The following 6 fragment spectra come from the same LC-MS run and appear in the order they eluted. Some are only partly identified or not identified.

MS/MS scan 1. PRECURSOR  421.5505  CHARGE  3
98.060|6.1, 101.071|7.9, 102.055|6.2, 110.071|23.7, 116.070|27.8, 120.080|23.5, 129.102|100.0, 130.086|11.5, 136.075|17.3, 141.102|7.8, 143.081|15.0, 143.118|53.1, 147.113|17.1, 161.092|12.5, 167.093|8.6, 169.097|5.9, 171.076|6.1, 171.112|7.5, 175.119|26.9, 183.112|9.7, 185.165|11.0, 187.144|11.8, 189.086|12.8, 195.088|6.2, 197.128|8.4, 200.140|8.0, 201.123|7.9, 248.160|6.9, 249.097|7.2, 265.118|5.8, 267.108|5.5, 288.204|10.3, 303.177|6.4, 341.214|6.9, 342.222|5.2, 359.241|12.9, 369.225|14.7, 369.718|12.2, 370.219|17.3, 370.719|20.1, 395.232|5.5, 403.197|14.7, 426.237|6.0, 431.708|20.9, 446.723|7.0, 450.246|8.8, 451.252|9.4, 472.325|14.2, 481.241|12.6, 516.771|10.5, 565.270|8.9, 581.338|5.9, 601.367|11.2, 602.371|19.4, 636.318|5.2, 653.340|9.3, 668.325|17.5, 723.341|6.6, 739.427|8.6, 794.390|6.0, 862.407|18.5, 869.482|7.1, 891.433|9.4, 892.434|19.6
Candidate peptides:
1. STLVGHD[+57.0215]TFTK (0.70)
Annotation:
| m/z | ion |
|---|---|
| 110.071 | immonium H |
| 116.070 | y2-NH3++ |
| 120.080 | immonium F |
| 129.102 | y1-H2O |
| 130.086 | y1-NH3 |
| 147.113 | y1 |
| 161.092 | a2 |
| 171.076 | b2-H2O |
| 189.086 | b2 |
| 248.160 | y2 |
| 395.232 | y3 |
| 403.197 | y6++ |
| 431.708 | y7++ |
| 481.241 | y8++ |
| 668.325 | y5 |
| 862.407 | y7 |

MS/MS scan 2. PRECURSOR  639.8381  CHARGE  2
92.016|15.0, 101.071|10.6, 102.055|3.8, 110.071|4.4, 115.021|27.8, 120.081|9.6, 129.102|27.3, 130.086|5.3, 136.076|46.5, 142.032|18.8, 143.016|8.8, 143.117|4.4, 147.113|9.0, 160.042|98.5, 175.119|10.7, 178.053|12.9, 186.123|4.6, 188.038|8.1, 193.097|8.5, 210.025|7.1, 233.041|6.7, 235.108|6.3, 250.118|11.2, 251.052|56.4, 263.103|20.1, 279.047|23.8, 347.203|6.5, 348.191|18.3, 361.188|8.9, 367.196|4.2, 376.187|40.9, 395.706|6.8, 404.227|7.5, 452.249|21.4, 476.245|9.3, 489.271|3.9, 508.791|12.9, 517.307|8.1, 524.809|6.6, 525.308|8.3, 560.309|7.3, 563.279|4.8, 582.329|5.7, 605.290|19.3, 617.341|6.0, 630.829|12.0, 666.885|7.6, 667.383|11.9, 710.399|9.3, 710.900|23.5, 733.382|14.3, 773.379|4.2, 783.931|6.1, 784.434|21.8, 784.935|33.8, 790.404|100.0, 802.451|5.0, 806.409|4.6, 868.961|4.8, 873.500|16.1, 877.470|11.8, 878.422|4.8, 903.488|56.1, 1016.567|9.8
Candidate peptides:
1. [+27.9949]-AYLLGKEEATR (0.80)
Annotation:
| m/z | ion |
|---|---|
| 102.055 | immonium E |
| 136.076 | immonium Y |
| 175.119 | y1 |
| 186.123 | int(GK) |
| 235.108 | a2 |
| 263.103 | b2 |
| 347.203 | y3 |
| 348.191 | a3 |
| 367.196 | y6++ |
| 376.187 | b3 |
| 395.706 | y7++ |
| 452.249 | y8++ |
| 476.245 | y4 |
| 489.271 | b4 |
| 508.791 | y9++ |
| 605.290 | y5 |
| 630.829 | precursor-H2O++ |
| 733.382 | y6 |
| 773.379 | y7-NH3 |
| 790.404 | y7 |
| 903.488 | y8 |
| 1016.567 | y9 |

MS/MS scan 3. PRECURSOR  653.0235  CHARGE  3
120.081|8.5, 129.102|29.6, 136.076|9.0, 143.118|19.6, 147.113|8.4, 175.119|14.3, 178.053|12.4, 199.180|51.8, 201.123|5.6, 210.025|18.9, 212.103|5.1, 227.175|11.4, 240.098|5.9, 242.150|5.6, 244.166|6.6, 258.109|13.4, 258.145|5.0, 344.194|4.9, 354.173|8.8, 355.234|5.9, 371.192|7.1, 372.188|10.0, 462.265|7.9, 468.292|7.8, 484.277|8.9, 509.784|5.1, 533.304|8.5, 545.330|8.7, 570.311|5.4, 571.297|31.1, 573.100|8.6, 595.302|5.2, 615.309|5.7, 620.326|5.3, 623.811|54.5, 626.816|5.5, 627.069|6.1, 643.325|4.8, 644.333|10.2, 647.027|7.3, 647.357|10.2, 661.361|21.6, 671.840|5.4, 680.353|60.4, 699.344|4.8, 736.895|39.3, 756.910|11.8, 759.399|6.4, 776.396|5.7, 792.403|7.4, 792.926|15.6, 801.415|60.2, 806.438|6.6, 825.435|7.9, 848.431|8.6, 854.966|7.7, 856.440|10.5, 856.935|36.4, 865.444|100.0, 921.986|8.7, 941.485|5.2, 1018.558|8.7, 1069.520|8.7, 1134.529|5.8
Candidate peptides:
1. LIQEILGREQDQATVSR with an M+1 precursor (0.99)
Cleavages seen: 12 of 16
Annotation:
| m/z | ion |
|---|---|
| 175.119 | y1 |
| 199.180 | a2 |
| 201.123 | int(TV) |
| 227.175 | b2 |
| 240.098 | int(QE-H2O) |
| 242.150 | int(IQ) |
| 258.109 | int(QE) |
| 344.194 | y3-NH3 |
| 355.234 | b3 |
| 371.192 | int(IQE) |
| 462.265 | y4 |
| 484.277 | b4 |
| 533.304 | y5 |
| 595.302 | y10++ |
| 623.811 | y11++ |
| 644.333 | y6-NH3 |
| 661.361 | y6 |
| 671.840 | y12-NH3++ |
| 680.353 | y12++ |
| 736.895 | y13++ |
| 776.396 | y7 |
| 792.403 | y14-H2O++ |
| 801.415 | y14++ |
| 856.440 | y15-H2O++ |
| 856.935 | y15-NH3++ |
| 865.444 | y15++ |
| 921.986 | y16++ |

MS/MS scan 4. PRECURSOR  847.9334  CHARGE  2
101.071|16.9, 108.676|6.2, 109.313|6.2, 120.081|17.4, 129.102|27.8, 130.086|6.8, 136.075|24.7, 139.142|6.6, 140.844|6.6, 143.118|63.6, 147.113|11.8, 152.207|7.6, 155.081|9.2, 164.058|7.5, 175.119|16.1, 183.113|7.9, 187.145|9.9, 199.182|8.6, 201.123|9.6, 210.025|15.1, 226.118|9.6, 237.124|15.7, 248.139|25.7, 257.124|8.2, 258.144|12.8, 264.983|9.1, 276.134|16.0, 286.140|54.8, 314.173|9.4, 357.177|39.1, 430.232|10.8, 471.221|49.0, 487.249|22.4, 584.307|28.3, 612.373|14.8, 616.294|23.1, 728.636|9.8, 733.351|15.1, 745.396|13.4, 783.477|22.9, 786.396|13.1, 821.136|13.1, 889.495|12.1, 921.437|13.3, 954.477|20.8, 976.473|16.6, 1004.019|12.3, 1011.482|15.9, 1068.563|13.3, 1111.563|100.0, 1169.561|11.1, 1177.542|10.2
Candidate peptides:
1. [+57.0215]-LDANIPEVAVEGPEGK (0.65)
2. LD[+57.0215]ANIPEVAVEGPEGK (0.05)
Localization is not certain.
Annotation for the leading candidate:
| m/z | ion |
|---|---|
| 129.102 | y1-H2O |
| 130.086 | y1-NH3 |
| 143.118 | a1 |
| 147.113 | y1 |
| 155.081 | int(GP) |
| 258.144 | a2 |
| 286.140 | b2 |
| 357.177 | b3 |
| 430.232 | y4 |
| 471.221 | b4 |
| 487.249 | y5 |
| 584.307 | b5 |
| 616.294 | y6 |
| 786.396 | y8 |
| 1111.563 | y11 |

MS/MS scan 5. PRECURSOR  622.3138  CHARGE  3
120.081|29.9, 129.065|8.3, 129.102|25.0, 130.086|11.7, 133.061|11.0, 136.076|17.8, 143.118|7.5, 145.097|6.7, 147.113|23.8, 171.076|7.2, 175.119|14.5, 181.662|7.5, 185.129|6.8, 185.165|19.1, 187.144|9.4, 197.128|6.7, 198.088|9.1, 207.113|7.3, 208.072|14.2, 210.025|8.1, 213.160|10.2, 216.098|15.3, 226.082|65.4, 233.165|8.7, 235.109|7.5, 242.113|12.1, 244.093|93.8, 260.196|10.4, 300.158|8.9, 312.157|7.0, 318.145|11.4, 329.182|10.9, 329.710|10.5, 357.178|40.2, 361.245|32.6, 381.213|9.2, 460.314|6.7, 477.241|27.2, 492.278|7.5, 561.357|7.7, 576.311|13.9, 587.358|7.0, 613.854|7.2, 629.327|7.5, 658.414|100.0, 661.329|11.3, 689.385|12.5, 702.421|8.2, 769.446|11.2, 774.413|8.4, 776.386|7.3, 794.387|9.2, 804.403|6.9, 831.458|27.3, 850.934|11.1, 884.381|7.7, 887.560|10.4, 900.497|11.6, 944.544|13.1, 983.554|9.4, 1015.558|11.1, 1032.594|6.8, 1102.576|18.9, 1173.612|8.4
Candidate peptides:
1. [+27.9949]-SQIFSTASDNQPTVTIK (0.85)
Cleavages seen: 10 of 16
Annotation:
| m/z | ion |
|---|---|
| 120.081 | immonium F |
| 129.102 | y1-H2O |
| 130.086 | y1-NH3 |
| 147.113 | y1 |
| 207.113 | int(FS-CO) |
| 216.098 | a2 |
| 226.082 | b2-H2O |
| 235.109 | int(FS) |
| 244.093 | b2 |
| 260.196 | y2 |
| 329.182 | a3 |
| 329.710 | y6++ |
| 357.178 | b3 |
| 361.245 | y3 |
| 460.314 | y4 |
| 561.357 | y5 |
| 658.414 | y6 |
| 769.446 | y7-NH3 |
| 1102.576 | y10 |
| 1173.612 | y11 |

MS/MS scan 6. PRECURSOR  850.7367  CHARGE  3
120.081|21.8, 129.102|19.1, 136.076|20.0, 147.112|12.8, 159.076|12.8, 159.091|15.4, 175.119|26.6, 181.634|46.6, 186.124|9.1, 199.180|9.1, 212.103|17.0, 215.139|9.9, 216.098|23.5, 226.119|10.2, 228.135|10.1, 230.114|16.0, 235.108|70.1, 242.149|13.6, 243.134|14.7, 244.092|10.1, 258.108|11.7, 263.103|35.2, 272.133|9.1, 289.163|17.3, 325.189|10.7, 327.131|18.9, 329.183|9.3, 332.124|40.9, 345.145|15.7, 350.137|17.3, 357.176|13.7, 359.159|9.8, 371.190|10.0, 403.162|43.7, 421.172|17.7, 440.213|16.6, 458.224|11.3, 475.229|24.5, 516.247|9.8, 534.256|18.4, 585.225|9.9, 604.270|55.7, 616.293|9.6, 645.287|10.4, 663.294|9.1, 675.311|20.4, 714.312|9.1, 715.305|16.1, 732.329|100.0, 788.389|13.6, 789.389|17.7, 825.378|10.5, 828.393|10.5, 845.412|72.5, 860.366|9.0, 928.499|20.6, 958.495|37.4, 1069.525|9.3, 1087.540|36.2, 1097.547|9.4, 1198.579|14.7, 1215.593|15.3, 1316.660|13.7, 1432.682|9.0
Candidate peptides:
1. DFSALESQLQDTQELLQEE[+57.0215]NR (0.70)
Annotation:
| m/z | ion |
|---|---|
| 120.081 | immonium F |
| 159.076 | int(SA) |
| 175.119 | y1 |
| 212.103 | int(TQ-H2O) |
| 215.139 | int(LE-CO) |
| 216.098 | int(SQ) |
| 230.114 | int(TQ) |
| 235.108 | a2 |
| 242.149 | int(QL) |
| 243.134 | int(LE) |
| 244.092 | int(QD) |
| 258.108 | int(QE) |
| 263.103 | b2 |
| 272.133 | y2-NH3 |
| 289.163 | y2 |
| 329.183 | int(SQL) |
| 332.124 | b3-H2O |
| 350.137 | b3 |
| 357.176 | int(LQD) |
| 359.159 | int(TQE) |
| 371.190 | int(QEL) |
| 403.162 | b4-H2O |
| 421.172 | b4 |
| 458.224 | int(LESQ) |
| 475.229 | y3 |
| 516.247 | b5-H2O |
| 534.256 | b5 |
| 604.270 | y4 |
| 645.287 | b6-H2O |
| 663.294 | b6 |
| 714.312 | y5-H2O |
| 715.305 | y5-NH3 |
| 732.329 | y5 |
| 828.393 | y6-NH3 |
| 845.412 | y6 |
| 958.495 | y7 |
| 1069.525 | y8-H2O |
| 1087.540 | y8 |
| 1198.579 | y9-NH3 |
| 1215.593 | y9 |

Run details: The sample was obtained from Mus musculus. The sample: material: keratinocytes; genotype: Cre-inducible TurboID-MAP3K1 transgenic. Proteins were cut into peptides with trypsin. How were the spectra acquired? On Orbitrap Eclipse, using HCD.